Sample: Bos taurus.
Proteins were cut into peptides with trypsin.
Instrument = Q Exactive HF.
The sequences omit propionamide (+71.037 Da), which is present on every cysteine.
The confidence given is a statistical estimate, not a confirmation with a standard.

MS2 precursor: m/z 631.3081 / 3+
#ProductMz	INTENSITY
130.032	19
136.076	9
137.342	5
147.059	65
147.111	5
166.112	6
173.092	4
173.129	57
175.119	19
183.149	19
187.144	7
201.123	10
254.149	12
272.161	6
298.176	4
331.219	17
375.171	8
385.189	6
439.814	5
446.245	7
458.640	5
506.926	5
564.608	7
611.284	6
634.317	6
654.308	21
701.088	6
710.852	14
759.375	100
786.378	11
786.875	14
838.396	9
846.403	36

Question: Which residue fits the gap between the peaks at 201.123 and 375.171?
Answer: The residue mass of cysteine (C) with propionamide is 174.046, which matches the gap of 174.048.

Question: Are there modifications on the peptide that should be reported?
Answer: No reportable modification.

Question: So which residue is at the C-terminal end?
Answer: R = arginine.

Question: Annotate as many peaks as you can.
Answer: y1 +R (175.119), y2 +R (331.219), y2²⁺ (166.112), y3 +D (446.245), y10²⁺ (654.308), y11²⁺ +I (710.852), y12²⁺ +P (759.375), y13²⁺ +C (846.403), b2 +SL (201.123), b3 +C (375.171), a2 (173.129), int(PIS) (298.176), int(LCP) (385.189)

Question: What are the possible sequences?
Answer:
  SLCPISWVSTWDDRR, very strong, 99%

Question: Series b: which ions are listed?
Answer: b2 and b3.

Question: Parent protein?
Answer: Cytochrome c oxidase subunit 6B1 (COX6B1, P00429), residues 63 to 77.